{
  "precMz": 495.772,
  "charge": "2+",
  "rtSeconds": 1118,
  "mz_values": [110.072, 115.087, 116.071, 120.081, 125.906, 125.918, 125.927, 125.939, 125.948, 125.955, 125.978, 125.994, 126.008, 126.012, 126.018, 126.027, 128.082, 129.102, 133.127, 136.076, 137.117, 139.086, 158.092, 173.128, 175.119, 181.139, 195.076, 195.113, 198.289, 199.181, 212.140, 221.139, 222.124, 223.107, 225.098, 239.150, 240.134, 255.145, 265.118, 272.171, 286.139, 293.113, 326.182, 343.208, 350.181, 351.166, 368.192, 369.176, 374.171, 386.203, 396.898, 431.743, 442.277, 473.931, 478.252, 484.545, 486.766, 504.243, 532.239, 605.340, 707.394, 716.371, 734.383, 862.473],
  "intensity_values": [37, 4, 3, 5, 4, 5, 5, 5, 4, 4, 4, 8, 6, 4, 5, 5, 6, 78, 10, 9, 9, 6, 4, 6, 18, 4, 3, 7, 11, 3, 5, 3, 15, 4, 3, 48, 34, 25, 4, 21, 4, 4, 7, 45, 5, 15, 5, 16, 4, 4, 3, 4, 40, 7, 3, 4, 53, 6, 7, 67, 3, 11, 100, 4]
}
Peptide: QKEYVAPR 99%
Mods: none
Bond coverage: 7 of 7
Protein match: Importin-8 (IPO8, O15397)
Position in protein: 314-321
Taxon: Homo sapiens
Assignments:
- immonium Y, 136.076
- y1-NH3, 158.092
- y1, 175.119
- b2-H2O, 239.150
- b2-NH3, 240.134
- y2-NH3, 255.145
- int EY-CO, 265.118
- y2, 272.171
- int EY, 293.113
- y3-NH3, 326.182
- y3, 343.208
- b3-H2O, 368.192
- b3-NH3, 369.176
- b3, 386.203
- y7++, 431.743
- y4, 442.277
- parent-H2O++, 486.766
- b4-NH3, 532.239
- y5, 605.340
- y6-H2O, 716.371
- y6, 734.383
- y7, 862.473

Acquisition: Taxonomy: Homo sapiens. Conditions of this sample: strain: DG75; material: Burkitt lymphoma cells; extract: phosphotyrosine enrichment; method: Q Exactive LC-MS/MS. Digestion was done with trypsin. The experiment used HCD for fragmentation.